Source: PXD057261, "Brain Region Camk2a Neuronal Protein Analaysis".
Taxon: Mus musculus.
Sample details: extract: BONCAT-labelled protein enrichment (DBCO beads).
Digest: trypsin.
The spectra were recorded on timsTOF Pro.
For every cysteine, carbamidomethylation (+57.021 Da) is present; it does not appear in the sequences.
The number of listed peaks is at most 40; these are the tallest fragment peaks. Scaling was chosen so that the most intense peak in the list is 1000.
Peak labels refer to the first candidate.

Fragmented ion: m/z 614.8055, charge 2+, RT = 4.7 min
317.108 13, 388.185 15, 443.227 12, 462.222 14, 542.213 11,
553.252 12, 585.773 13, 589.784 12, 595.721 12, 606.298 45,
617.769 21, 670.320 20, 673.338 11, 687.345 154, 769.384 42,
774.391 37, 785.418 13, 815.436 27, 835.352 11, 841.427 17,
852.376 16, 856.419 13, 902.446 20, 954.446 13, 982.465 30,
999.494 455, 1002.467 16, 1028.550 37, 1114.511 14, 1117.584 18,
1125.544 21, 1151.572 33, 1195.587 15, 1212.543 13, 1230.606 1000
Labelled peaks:
606.298: precursor-NH3++
670.320: b6
687.345: y5
774.391: y6
902.446: y7
982.465: y8-NH3
999.494: y8
Candidate sequences:
  TQPQSQQQQR: 99%
Mods: none | Calculated monoisotopic mass: 1227.5956 Da | Precursor error: +0.7 ppm | Explained intensity: 34% | Bond coverage: 5 of 9 | Source protein: Cytoplasmic polyadenylation element-binding protein 3 (Cpeb3, Q7TN99) | Location: 12-21